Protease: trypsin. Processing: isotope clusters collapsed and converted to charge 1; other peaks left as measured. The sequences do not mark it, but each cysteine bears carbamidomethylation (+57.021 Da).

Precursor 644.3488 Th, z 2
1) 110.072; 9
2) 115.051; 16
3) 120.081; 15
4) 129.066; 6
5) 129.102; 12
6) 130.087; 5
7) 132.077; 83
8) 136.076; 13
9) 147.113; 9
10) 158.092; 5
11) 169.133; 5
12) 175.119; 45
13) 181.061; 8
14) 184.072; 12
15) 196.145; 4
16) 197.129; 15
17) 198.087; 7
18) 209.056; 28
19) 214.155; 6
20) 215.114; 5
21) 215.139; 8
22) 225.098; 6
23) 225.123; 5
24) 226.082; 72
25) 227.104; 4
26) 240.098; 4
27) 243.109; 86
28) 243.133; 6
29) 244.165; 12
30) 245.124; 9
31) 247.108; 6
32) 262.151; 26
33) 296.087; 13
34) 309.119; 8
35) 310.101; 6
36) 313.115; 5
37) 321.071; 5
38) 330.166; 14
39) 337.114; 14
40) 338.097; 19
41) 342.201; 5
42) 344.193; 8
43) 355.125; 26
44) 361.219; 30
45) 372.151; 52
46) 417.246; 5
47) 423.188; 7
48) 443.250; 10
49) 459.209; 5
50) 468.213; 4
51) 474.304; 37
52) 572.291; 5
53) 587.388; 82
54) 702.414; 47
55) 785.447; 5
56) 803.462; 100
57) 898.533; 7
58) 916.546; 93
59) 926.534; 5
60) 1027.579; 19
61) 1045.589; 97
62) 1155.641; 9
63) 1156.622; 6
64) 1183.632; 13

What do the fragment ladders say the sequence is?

The precursor m/z of 644.3488 at charge 2+ translates to a neutral mass of 1286.683 Da.

y ions, from the C-terminus, starting at water plus a proton (19.018):
y1 175.119: +156.101 = R
y2 262.151: +87.032 = S
y3 361.219: +99.068 = V
y4 474.304: +113.085 = L/I
y5 587.388: +113.084 = L/I
y6 702.414: +115.026 = D
y7 803.462: +101.048 = T
y8 916.546: +113.084 = L/I
y9 1045.589: +129.043 = E
Last y ion to MH+: 242.10 = maybe N + Q; order not shown

b ladder, starting at 1.007 for a proton, read from the N-terminus:
b2 243.109: +242.102 = maybe N + Q; order not shown
b3 372.151: +129.042 = E

From these steps alone: [242.102]ELTDLLVSR. Read L as L or I.

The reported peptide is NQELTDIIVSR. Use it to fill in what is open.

NQ accounts for the 242.102 gap (calc. 242.102).
The whole peptide comes to 1286.683 Da, against 1286.683 measured.

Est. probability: 0.99
Ions assigned: 158.092 y1-NH3+, 175.119 y1+, 197.129 internal LT-H2O, 215.114 a2+, 215.139 internal LT, 225.098 b2-H2O+, 225.123 internal EL-H2O, 226.082 b2-NH3+, 243.109 b2+, 243.133 internal EL, 245.124 y2-NH3+, 262.151 y2+, 330.166 internal LTD, 342.201 internal DII, 344.193 y3-NH3+, 355.125 b3-NH3+, 361.219 y3+, 372.151 b3+, 443.250 internal LTDI, 459.209 internal ELTD, 468.213 b4-NH3+, 474.304 y4+, 587.388 y5+, 702.414 y6+, 785.447 y7-H2O+, 803.462 y7+, 898.533 y8-H2O+, 916.546 y8+, 1027.579 y9-H2O+, 1045.589 y9+, 1155.641 y10-H2O+, 1156.622 y10-NH3+